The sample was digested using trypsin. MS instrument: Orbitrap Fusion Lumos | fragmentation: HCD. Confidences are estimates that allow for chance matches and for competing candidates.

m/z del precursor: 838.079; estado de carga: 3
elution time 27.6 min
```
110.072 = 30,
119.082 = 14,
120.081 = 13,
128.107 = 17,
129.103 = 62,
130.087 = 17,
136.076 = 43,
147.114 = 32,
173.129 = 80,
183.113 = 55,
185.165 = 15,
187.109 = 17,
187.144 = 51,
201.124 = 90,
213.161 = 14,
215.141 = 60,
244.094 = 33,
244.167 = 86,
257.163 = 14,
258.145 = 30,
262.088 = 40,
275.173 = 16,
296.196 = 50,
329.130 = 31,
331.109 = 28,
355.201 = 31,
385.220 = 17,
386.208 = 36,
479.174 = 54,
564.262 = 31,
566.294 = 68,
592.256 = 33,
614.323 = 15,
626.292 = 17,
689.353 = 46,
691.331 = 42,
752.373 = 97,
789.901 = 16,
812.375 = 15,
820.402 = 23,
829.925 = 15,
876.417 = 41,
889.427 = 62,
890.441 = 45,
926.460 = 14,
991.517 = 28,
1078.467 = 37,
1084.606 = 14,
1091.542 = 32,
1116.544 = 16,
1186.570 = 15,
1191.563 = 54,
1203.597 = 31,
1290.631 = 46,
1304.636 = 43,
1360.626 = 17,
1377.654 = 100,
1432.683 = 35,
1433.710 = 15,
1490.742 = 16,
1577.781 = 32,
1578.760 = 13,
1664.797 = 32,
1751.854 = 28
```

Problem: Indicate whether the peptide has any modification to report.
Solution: Yes, report carbamidomethylation on C5.

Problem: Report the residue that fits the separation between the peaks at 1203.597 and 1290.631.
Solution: It works out to 87.034, which fits serine (S) (residue mass 87.032).

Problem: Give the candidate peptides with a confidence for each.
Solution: VTITC[Carbamidomethyl]SVSSSISSSNLHWYQQK
Conf.: 0.99
Other candidates: none close

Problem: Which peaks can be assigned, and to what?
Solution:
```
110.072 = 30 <immonium H>,
119.082 = 14 <n/a>,
120.081 = 13 <n/a>,
128.107 = 17 <n/a>,
129.103 = 62 <y1-H2O>,
130.087 = 17 <y1-NH3>,
136.076 = 43 <immonium Y>,
147.114 = 32 <y1>,
173.129 = 80 <a2>,
183.113 = 55 <b2-H2O>,
185.165 = 15 <n/a>,
187.109 = 17 <int SV>,
187.144 = 51 <int TI-CO>,
201.124 = 90 <b2>,
213.161 = 14 <n/a>,
215.141 = 60 <int TI>,
244.094 = 33 <n/a>,
244.167 = 86 <n/a>,
257.163 = 14 <y2-H2O>,
258.145 = 30 <y2-NH3>,
262.088 = 40 <int TC[Carbamidomethyl]>,
275.173 = 16 <y2>,
296.196 = 50 <b3-H2O>,
329.130 = 31 <n/a>,
331.109 = 28 <n/a>,
355.201 = 31 <n/a>,
385.220 = 17 <y3-H2O>,
386.208 = 36 <y3-NH3>,
479.174 = 54 <n/a>,
564.262 = 31 <n/a>,
566.294 = 68 <y4>,
592.256 = 33 <n/a>,
614.323 = 15 <n/a>,
626.292 = 17 <n/a>,
689.353 = 46 <n/a>,
691.331 = 42 <n/a>,
752.373 = 97 <y5>,
789.901 = 16 <n/a>,
812.375 = 15 <n/a>,
820.402 = 23 <n/a>,
829.925 = 15 <n/a>,
876.417 = 41 <y15++>,
889.427 = 62 <y6>,
890.441 = 45 <n/a>,
926.460 = 14 <n/a>,
991.517 = 28 <n/a>,
1078.467 = 37 <n/a>,
1084.606 = 14 <n/a>,
1091.542 = 32 <n/a>,
1116.544 = 16 <y8>,
1186.570 = 15 <y9-NH3>,
1191.563 = 54 <n/a>,
1203.597 = 31 <y9>,
1290.631 = 46 <y10>,
1304.636 = 43 <n/a>,
1360.626 = 17 <y11-NH3>,
1377.654 = 100 <y11>,
1432.683 = 35 <n/a>,
1433.710 = 15 <n/a>,
1490.742 = 16 <y12>,
1577.781 = 32 <y13>,
1578.760 = 13 <n/a>,
1664.797 = 32 <y14>,
1751.854 = 28 <y15>
```

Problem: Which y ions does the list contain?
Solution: y1, y2, y4, y5, y6, y8, y9, y10, y11, y12, y13, y14 and y15.

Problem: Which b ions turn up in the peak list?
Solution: b2.

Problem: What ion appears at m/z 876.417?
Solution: The annotation at m/z 876.417 is y15++, which stands for the last 15 residues (SSSISSSNLHWYQQK), charge 2+.

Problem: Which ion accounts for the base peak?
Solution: m/z 1377.654 is assigned as y11, that is, the last 11 residues (SSSNLHWYQQK), charge 1+.